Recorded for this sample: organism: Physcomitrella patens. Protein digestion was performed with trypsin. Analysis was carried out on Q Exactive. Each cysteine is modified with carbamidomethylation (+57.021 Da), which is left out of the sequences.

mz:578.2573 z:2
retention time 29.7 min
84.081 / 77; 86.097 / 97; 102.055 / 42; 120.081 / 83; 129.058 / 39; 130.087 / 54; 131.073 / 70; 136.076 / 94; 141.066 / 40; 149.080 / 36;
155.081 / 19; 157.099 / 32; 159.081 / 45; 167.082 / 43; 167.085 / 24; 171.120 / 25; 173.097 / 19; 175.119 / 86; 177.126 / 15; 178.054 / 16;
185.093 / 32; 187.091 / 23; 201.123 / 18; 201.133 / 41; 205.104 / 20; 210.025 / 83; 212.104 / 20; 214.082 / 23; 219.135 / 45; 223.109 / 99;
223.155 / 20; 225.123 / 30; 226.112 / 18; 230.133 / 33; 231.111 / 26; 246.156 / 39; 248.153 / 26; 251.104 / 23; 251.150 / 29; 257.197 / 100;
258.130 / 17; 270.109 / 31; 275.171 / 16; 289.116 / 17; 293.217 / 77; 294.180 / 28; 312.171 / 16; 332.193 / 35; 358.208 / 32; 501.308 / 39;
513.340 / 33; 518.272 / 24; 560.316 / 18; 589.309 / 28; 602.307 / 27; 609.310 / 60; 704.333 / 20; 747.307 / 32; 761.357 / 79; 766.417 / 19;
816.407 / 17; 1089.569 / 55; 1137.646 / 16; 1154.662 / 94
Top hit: GSSYGDAWGGAK
Posterior probability: 0.99
Share of listed intensity explained: 19% | Measured neutral mass: 1154.500 Da | Order not shown by the fragments: G1-Y4, G10-K12
Explained peaks:
136.076 imm. Y
761.357 y8
84.081 imm. K-NH3
130.087 y1-NH3
332.193 y4
589.309 y6
518.272 y5
214.082 b3-H2O
704.333 y7
201.123 y2-NH3
275.171 y3